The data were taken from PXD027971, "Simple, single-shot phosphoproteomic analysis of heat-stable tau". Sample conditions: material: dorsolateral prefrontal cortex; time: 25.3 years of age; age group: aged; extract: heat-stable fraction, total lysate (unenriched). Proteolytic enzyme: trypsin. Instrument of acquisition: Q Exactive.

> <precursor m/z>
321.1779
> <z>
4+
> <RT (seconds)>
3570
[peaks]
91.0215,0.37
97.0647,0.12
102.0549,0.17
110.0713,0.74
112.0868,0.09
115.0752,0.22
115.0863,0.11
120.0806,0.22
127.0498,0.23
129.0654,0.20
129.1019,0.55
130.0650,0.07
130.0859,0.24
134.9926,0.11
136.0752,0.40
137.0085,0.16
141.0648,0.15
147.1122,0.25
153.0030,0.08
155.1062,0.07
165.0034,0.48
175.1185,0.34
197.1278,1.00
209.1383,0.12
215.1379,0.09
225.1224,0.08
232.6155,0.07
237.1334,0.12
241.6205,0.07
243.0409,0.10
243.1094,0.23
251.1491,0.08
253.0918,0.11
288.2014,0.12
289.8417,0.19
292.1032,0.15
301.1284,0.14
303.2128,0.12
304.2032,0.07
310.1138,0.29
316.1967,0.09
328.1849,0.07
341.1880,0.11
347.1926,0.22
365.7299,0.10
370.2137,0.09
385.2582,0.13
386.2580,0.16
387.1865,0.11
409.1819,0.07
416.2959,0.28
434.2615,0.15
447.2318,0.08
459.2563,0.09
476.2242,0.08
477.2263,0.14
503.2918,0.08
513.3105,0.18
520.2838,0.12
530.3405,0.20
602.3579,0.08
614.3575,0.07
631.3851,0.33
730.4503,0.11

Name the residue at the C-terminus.
K (lysine).

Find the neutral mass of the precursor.
Multiplying (m/z − 1.00728) by 4 gives a neutral mass of 1280.682 Da.

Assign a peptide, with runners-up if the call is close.
ELGDHVTNLRK, 0.99

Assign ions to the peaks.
{"102.05": "a1+", "110.07": "H immonium", "112.09": "R-NH3 immonium", "129.10": "y1-H2O+", "130.09": "y1-NH3+", "147.11": "y1+", "215.14": "a2+", "225.12": "b2-H2O+", "289.84": "y7+++", "303.21": "y2+", "310.11": "GDH internal", "316.20": "y5++", "328.18": "y8+++", "347.19": "y9+++", "365.73": "y6++", "409.18": "GDHV internal", "416.30": "y3+", "434.26": "y7++", "513.31": "y4-NH3+", "520.28": "y9++", "530.34": "y4+", "614.36": "y5-NH3+", "631.39": "y5+", "730.45": "y6+"}